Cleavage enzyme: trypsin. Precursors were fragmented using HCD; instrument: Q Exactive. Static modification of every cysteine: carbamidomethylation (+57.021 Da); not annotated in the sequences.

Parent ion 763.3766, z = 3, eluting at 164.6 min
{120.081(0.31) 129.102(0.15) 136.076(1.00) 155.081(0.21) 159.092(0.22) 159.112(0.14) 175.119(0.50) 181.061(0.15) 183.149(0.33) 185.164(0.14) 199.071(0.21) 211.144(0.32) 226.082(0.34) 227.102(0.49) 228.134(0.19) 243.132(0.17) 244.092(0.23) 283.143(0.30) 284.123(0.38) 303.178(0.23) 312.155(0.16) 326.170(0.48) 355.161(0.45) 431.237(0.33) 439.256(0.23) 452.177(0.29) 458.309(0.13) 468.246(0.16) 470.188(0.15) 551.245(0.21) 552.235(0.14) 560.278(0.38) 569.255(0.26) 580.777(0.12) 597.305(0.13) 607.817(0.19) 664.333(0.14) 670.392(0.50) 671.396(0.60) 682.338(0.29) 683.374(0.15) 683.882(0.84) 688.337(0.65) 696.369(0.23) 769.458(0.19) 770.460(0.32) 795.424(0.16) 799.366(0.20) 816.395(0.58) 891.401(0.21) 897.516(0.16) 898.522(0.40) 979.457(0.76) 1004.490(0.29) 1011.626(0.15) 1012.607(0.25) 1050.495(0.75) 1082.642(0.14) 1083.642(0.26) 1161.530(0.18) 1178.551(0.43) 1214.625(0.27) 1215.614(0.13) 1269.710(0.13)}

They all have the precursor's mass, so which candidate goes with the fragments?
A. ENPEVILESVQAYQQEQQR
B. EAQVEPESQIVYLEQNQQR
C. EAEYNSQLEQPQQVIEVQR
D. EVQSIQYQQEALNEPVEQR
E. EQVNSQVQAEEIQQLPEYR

Select A (ENPEVILESVQAYQQEQQR). In terms of matched b and y ions, the counts are 14 for A, 3 for B, 2 for C, 2 for D and 2 for E.

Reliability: firm, 99%
Ion assignments:
mz,ion
175.12,y(1)
303.18,y(2)
431.24,y(3)
560.28,y(4)
688.34,y(5)
816.40,y(6)
979.46,y(7)
1050.50,y(8)
1178.55,y(9)
244.09,b(2)
470.19,b(4)
569.26,b(5)
682.34,b(6)
795.42,b(7)
799.37,y(6)-17
1161.53,y(9)-17
580.78,y(9)-18^2+
226.08,b(2)-18
452.18,b(4)-18
551.25,b(5)-18
552.24,b(5)-17
664.33,b(6)-18
227.10,internal PE
228.13,internal VQ
243.13,internal LE
326.17,internal PEV
439.26,internal PEVI
136.08,immonium Y